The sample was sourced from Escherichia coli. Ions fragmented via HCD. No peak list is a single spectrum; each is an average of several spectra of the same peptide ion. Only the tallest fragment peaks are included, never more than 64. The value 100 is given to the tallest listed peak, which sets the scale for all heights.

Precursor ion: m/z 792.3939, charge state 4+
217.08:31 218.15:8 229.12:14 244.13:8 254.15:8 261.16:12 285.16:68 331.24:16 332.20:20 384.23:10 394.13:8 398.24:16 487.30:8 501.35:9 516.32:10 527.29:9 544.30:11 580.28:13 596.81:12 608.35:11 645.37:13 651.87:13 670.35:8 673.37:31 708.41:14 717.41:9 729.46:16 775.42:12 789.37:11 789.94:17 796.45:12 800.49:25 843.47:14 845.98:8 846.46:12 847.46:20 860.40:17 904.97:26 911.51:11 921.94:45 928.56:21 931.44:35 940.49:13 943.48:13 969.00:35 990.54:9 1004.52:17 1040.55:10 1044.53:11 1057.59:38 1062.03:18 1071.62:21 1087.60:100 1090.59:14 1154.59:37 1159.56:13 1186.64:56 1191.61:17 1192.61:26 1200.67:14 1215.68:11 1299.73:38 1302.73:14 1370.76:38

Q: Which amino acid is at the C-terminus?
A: It is arginine (R).

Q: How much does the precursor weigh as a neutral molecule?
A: Subtract 1.00728 from the m/z and multiply the result by 4: 3165.546 Da.

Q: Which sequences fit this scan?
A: {"SEESDKIAALDAGADDYLSKPFGIGELQAR": "very high"}

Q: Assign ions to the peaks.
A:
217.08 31 b2
218.15 8 ?
229.12 14 int LD
244.13 8 int DK
254.15 8 ?
261.16 12 ?
285.16 68 ?
331.24 16 ?
332.20 20 ?
384.23 10 ?
394.13 8 int DDY
398.24 16 ?
487.30 8 y4
501.35 9 ?
516.32 10 ?
527.29 9 ?
544.30 11 y10²⁺
580.28 13 b11²⁺
596.81 12 ?
608.35 11 y11²⁺
645.37 13 ?
651.87 13 y12²⁺
670.35 8 ?
673.37 31 y6
708.41 14 y13²⁺
717.41 9 ?
729.46 16 ?
775.42 12 ?
789.37 11 b7
789.94 17 y14²⁺
796.45 12 ?
800.49 25 ?
843.47 14 y8
845.98 8 ?
846.46 12 ?
847.46 20 y15²⁺
860.40 17 b8
904.97 26 y16²⁺
911.51 11 ?
921.94 45 ?
928.56 21 ?
931.44 35 b9
940.49 13 y17²⁺
943.48 13 ?
969.00 35 y18²⁺
990.54 9 y9
1004.52 17 y19²⁺
1040.55 10 ?
1044.53 11 b10
1057.59 38 ?
1062.03 18 y20²⁺
1071.62 21 ?
1087.60 100 y10
1090.59 14 ?
1154.59 37 ?
1159.56 13 b11
1186.64 56 ?
1191.61 17 ?
1192.61 26 ?
1200.67 14 ?
1215.68 11 ?
1299.73 38 ?
1302.73 14 y12
1370.76 38 ?

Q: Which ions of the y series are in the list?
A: y4, y6, y8, y9, y10, y11, y12, y13, y14, y15, y16, y17, y18, y19 and y20.

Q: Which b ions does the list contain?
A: b2, b7, b8, b9, b10 and b11.

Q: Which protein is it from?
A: KDP operon transcriptional regulatory protein KdpE (kdpE, P21866), residues 82 to 111.

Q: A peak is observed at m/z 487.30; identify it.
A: The ion observed at m/z 487.30 is y4. It represents the last 4 residues (LQAR), charge 1+.